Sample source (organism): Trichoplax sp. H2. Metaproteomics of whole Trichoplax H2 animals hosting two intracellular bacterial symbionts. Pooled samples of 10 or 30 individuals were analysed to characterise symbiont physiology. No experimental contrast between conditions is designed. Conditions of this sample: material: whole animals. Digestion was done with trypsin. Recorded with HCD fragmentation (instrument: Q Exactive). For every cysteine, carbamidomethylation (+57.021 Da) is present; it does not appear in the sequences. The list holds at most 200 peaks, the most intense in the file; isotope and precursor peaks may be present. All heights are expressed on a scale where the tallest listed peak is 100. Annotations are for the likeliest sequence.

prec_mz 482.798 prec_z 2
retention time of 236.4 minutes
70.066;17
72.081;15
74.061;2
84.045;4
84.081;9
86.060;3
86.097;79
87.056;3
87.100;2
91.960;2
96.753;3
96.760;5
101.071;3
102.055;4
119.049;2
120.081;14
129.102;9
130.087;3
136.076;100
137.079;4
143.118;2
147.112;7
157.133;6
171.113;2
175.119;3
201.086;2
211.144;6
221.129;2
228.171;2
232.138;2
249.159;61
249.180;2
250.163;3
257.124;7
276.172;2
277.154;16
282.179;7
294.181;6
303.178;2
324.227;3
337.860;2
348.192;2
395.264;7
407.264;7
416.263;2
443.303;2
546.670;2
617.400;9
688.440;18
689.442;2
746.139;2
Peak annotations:
| m/z | ion |
|---|---|
| 147.11 | y1 |
| 294.18 | y2 |
| 407.26 | y3 |
| 617.40 | y5 |
| 688.44 | y6 |
| 277.15 | b2 |
| 348.19 | b3 |
| 129.10 | y1-H2O |
| 130.09 | y1-NH3 |
| 276.17 | y2-H2O |
| 249.16 | a2 |
| 211.14 | internal-PL |
| 282.18 | internal-LAP |
| 324.23 | internal-PLL |
| 395.26 | internal-LAPL |
| 70.07 | immonium P |
| 84.08 | immonium K-NH3 |
| 86.10 | immonium L/I |
| 120.08 | immonium F |
| 136.08 | immonium Y |
| 87.10 | immonium L/I iso1 |
| 137.08 | immonium Y iso1 |
| 250.16 | a2 iso1 |
| 689.44 | y6 iso1 |
Match: YLAPLLFK
Estimated probability: 98%
Mods: none
Elemental formula: C50H77N9O10
Share of listed intensity explained: 82%
Backbone bonds with an ion: 5 of 7
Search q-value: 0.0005
Protein: Aldehyde dehydrogenase (TRIADDRAFT_59449, B3S5R6)
Order not fixed by the main ion series: Y1-L2, P4-L5